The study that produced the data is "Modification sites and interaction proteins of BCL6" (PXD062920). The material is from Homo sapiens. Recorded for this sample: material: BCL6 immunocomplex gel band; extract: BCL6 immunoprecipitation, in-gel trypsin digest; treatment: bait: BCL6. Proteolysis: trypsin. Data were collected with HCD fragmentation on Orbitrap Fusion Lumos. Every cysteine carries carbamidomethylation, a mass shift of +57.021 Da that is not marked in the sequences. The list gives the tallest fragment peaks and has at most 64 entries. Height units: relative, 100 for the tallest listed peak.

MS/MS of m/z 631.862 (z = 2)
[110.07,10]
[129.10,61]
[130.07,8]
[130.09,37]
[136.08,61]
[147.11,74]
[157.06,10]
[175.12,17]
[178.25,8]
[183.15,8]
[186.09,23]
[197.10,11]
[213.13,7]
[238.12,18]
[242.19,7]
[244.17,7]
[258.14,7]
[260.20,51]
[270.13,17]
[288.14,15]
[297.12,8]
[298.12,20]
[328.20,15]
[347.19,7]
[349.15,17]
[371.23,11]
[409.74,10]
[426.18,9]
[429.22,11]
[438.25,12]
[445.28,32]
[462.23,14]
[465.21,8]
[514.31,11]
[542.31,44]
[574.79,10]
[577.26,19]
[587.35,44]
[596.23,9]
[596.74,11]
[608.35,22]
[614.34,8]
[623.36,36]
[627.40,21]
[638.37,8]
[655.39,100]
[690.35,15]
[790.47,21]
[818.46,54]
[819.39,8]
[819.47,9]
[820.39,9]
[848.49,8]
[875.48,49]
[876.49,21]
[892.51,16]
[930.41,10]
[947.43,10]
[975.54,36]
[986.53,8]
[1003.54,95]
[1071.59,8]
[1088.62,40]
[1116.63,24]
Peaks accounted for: y1 147.11, y2 260.20, y4 445.28, y5 608.35, b4 429.22, b5 542.31, b6 655.39, b6++ 328.20, b7 818.46, b7++ 409.74, b8 875.48, b8++ 438.25, b9 1003.54, b10 1116.63, y1-H2O 129.10, y1-NH3 130.09, y2-H2O 242.19, y3-NH3 371.23, y10-H2O 1088.62, b6-NH3 638.37, b9-NH3 986.53, a5 514.31, a7 790.47, a9 975.54, precursor-NH3++ 623.36, int(GQ) 186.09, int(YGQ) 349.15, Y immonium 136.08
Interpretation: RASNLLYGQLK - very strong, 99%
PTMs: none; Explained intensity: 69%; Cleavages seen: 7 of 10; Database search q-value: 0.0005; Protein match: DnaJ homolog subfamily C member 10 (DNAJC10, Q8IXB1); Protein positions: 492-502; Organism: Homo sapiens; Order not fixed by the main ion series: R1-N4